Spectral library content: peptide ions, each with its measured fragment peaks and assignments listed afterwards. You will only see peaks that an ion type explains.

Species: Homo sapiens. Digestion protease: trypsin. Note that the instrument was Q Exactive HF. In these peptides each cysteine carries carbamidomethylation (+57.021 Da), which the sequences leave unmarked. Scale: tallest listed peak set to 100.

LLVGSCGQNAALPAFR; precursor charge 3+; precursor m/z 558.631
120.08	32	Imm-F
141.10	6	internal PA-CO
157.13	3	internal AL-CO
158.09	6	y1-NH3
169.10	12	internal PA
175.12	20	y1
185.13	3	internal AL
185.16	3	internal LV-CO
186.09	3	internal GQ
199.18	80	a2
213.16	8	internal LV
227.18	100	b2
245.64	18	y4²⁺
305.16	6	y2-NH3
326.24	13	b3
346.12	3	internal CGQ
393.22	7	y3
473.25	13	y4-NH3
490.28	89	y4
603.36	25	y5
674.40	46	y6
745.44	13	y7
815.40	7	b8
859.48	11	y8
1044.56	5	y10
Estimated probability: 0.99

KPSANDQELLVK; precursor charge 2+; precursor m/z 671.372
129.10	100	y1-H2O
130.09	24	y1-NH3
147.11	30	y1
226.16	14	b2
246.18	26	y2
662.36	28	parent-H2O²⁺
870.40	26	b8
983.48	37	b9
1029.55	10	y9
1096.56	30	b10
1116.59	10	y10
1213.64	26	y11
Estimated probability: 0.99